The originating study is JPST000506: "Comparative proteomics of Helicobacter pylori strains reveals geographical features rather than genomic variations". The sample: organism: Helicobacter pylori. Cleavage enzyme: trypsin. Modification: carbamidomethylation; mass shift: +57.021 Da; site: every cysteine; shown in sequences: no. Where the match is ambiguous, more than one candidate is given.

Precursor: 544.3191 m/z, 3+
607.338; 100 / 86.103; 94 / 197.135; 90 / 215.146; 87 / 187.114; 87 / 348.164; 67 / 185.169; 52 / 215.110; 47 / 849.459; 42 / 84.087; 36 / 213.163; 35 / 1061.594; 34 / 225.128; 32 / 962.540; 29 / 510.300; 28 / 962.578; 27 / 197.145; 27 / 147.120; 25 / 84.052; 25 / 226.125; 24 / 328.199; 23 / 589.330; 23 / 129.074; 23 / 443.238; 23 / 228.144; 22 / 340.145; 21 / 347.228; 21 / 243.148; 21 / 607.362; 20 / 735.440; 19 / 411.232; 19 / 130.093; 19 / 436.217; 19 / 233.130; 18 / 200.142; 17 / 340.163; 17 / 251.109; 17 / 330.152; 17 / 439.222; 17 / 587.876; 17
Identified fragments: {"347.228": "y3 +SIK", "510.300": "y4 +Y", "607.338": "y5 +P", "735.440": "y6 +K", "849.459": "y7 +N", "962.578": "y8 +L", "1061.594": "y9 +V", "587.876": "y10²⁺ +I", "589.330": "y5-H2O", "225.128": "b2-H2O", "340.145": "b3-H2O", "439.222": "b4-H2O", "215.146": "a2"}
ID: EIDVIVLNKPYSIK (confident, 99%)
Mods: none | Elemental formula: C76H127N17O22 | Precursor mass error: +0.8 ppm | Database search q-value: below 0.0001